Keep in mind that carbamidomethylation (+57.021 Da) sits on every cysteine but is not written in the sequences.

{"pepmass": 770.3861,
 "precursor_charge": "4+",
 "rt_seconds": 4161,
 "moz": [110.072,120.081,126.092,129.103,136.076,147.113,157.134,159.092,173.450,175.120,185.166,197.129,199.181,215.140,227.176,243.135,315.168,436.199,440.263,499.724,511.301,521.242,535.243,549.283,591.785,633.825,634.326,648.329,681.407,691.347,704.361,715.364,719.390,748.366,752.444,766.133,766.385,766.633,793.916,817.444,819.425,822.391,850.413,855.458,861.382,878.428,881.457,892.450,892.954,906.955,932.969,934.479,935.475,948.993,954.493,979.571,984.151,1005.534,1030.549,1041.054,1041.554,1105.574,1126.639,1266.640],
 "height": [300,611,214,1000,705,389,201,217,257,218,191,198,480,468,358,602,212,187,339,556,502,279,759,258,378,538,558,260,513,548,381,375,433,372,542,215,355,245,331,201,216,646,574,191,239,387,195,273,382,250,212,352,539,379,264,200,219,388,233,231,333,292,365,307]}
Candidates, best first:
  KGENTAEMHAILAEFGLPYKYPENVEK | 0.99
PTMs: none
Formula: C139H212N34O43S
Precursor error: -0.5 ppm
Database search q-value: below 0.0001
Precursor neutral mass: 3077.515 Da
Stretches of unproven order: G2-E3, N4-M8, A13-E14, F15-G16, P18-K20, P22-E26
Fragment matches:
110.072  immonium H
120.081  immonium F
129.103  y1-H2O+
136.076  immonium Y
147.113  y1+
315.168  b3+
499.724  b9++
535.243  b10++
591.785  b11++
633.825  y10++
634.326  y10++ 13C
648.329  b12++
715.364  y6+
748.366  b14++
766.133  p-NH3++++
766.385  p-NH3++++ 13C
766.633  p-NH3++++ 13C2
850.413  b16++
861.382  b8+
878.428  y7+
892.450  y15++
892.954  y15++ 13C
906.955  b17++
948.993  y16++
984.151  y26+++
1005.534  y17++
1041.054  y18++
1041.554  y18++ 13C
1266.640  y10+

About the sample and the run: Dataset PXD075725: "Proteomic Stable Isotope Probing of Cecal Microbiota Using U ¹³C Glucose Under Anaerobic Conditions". Sample conditions: organism: mouse cecal microbiota; treatment: 100% U-13C glucose labelling; medium: deoxygenated M9 medium with 0.3 g/L sodium thioglycolate; setting: anaerobic incubation. The enzyme used for digestion was trypsin. The mass spectrometer used was Orbitrap Fusion Lumos, with HCD as the fragmentation method.